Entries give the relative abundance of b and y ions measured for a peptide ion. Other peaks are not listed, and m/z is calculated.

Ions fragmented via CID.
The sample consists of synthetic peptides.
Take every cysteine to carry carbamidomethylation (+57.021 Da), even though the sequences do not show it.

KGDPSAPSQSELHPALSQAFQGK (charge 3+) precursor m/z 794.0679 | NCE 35
301.151/17 = b3+
332.193/2 = y3+
479.261/4 = y4+
485.235/2 = b5+
523.785/5 = y10++
542.749/1 = b11++
550.298/5 = y5+
556.273/6 = b6+
592.315/7 = y11++
599.291/2 = b12++
648.857/7 = y12++
667.820/46 = b13++
678.357/3 = y6+
713.378/2 = y13++
716.347/2 = b14++
740.357/2 = b8+
751.865/5 = b15++
756.894/8 = y14++
765.389/19 = y7+
808.407/4 = b16++
851.923/1 = b17++
864.439/1 = y16++
868.416/3 = b9+
878.473/6 = y8+
912.966/25 = y17++
915.953/5 = b18++
948.484/4 = y18++
949.510/8 = y9+
951.471/14 = b19++
992.000/5 = y19++
1025.005/13 = b20++
1040.526/100 = y20++
1046.563/94 = y10+
1084.491/16 = b11+
1089.035/12 = b21++
1098.040/4 = y21++
1117.545/5 = b22++
1126.551/15 = y22++
1183.622/6 = y11+
1197.575/30 = b12+
1334.634/8 = b13+

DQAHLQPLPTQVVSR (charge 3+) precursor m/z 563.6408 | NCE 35
347.169/2 = b6++
361.219/3 = y3+
393.727/16 = y7++
395.696/15 = b7++
452.189/100 = b4+
460.288/2 = y4+
498.795/6 = y9++
500.764/2 = b9++
551.288/10 = b10++
588.346/2 = y5+
615.317/1 = b11++
664.852/5 = b12++
689.394/2 = y6+
693.331/8 = b6+
714.386/3 = b13++
723.415/2 = y13++
786.447/52 = y7+
787.444/22 = y14++
903.468/13 = b8+

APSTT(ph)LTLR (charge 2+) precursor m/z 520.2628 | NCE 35
169.097/8 = b2+
175.119/7 = y1+
256.129/5 = b3+
288.203/11 = y2+
357.177/8 = b4+
389.251/31 = y3+
436.218/30 = y7++
484.744/100 = y8++
502.335/71 = y4+
538.191/3 = b5+
651.275/4 = b6+
683.349/8 = y5+
752.323/3 = b7+
784.396/8 = y6+
865.407/2 = b8+
871.428/35 = y7+

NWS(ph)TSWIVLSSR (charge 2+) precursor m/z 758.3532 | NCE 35
262.151/11 = y2+
301.130/22 = b2+
337.713/2 = y6++
349.183/54 = y3+
462.267/93 = y4+
468.128/10 = b3+
474.269/2 = y8++
561.336/100 = y5+
569.176/11 = b4+
656.208/12 = b5+
674.420/67 = y6+
701.332/40 = y11++
842.287/13 = b6+
860.499/36 = y7+
947.531/42 = y8+
955.371/13 = b7+
1048.579/27 = y9+
1054.439/18 = b8+
1167.523/20 = b9+
1215.577/48 = y10+
1254.555/5 = b10+

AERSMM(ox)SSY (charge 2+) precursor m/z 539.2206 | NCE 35
182.081/43 = y1+
201.087/5 = b2+
269.113/25 = y2+
356.145/23 = y3+
357.188/29 = b3+
361.652/5 = b6++
405.168/6 = b7++
444.220/4 = b4+
448.684/86 = b8++
503.181/16 = y4+
503.702/4 = y8++
575.261/19 = b5+
634.221/4 = y5+
721.253/15 = y6+
722.296/73 = b6+
809.328/41 = b7+
877.354/12 = y7+
896.360/100 = b8+

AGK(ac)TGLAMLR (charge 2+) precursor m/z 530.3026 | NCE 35
175.119/8 = y1+
288.203/19 = y2+
299.171/61 = b3+
400.219/30 = b4+
419.243/31 = y3+
457.241/11 = b5+
466.273/48 = y8++
490.281/43 = y4+
494.784/9 = y9++
570.325/16 = b6+
603.365/14 = y5+
641.362/16 = b7+
660.386/70 = y6+
761.434/100 = y7+
772.402/13 = b8+
885.486/11 = b9+
931.539/2 = y8+